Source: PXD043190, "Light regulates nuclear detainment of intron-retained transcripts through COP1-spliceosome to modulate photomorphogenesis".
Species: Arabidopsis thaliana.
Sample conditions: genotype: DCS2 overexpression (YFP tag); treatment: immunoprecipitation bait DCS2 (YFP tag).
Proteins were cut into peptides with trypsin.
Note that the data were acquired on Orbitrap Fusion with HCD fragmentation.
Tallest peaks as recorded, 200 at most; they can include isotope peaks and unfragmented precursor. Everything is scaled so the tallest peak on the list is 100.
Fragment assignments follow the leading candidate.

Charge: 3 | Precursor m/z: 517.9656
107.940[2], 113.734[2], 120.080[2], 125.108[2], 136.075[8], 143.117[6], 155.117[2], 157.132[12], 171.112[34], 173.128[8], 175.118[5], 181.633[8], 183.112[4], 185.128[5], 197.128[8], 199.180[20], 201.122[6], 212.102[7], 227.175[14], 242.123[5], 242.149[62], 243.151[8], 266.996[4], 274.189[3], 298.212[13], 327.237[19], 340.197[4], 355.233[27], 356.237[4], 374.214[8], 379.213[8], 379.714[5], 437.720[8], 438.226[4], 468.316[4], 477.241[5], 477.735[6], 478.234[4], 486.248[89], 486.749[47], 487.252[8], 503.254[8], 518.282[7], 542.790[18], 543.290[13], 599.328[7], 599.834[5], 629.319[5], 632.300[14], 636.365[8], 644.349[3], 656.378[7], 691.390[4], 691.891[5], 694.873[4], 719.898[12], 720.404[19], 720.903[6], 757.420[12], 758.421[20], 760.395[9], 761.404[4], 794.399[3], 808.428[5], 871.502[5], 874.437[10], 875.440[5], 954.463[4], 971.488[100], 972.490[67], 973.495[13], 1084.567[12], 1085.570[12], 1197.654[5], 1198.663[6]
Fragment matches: 175.118 = y1 +R, 374.214 = y3 +AQ, 503.254 = y4 +E, 632.300 = y5 +E, 760.395 = y6 +K, 874.437 = y7 +N, 437.720 = y7²⁺, 971.488 = y8 +P, 486.248 = y8²⁺, 1084.567 = y9 +I, 542.790 = y9²⁺, 1197.654 = y10 +I, 599.328 = y10²⁺, 691.390 = y12²⁺ +AI, 719.898 = y13²⁺ +G, 171.112 = b2 +LG, 242.149 = b3 +A, 355.233 = b4 +I, 468.316 = b5 +I, 954.463 = y8-NH3, 477.241 = y8-H2O²⁺, 477.735 = y8-NH3²⁺, 143.117 = a2, 327.237 = a4, 157.132 = AI-CO internal, 185.128 = AI internal, 199.180 = II-CO internal, 212.102 = PN internal, 227.175 = II internal, 298.212 = AII internal, 340.197 = PNK internal, 243.151 = b3 isotope, 356.237 = b4 isotope, 438.226 = y7²⁺ isotope, 478.234 = y8-NH3²⁺ isotope, 486.749 = y8²⁺ isotope, 487.252 = y8²⁺ 2nd isotope, 543.290 = y9²⁺ isotope, 599.834 = y10²⁺ isotope, 691.891 = y12²⁺ isotope, 720.404 = y13²⁺ isotope, 720.903 = y13²⁺ 2nd isotope, 761.404 = y6 isotope, 875.440 = y7 isotope, 972.490 = y8 isotope, 973.495 = y8 2nd isotope, 1085.570 = y9 isotope, 1198.663 = y10 isotope
Best hit: LGAIIIPNKEEAQR, 0.99
Elemental formula: C68H118N20O21
Backbone bonds with an ion: 12 of 13
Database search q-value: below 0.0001
Observed mass: 1550.875 Da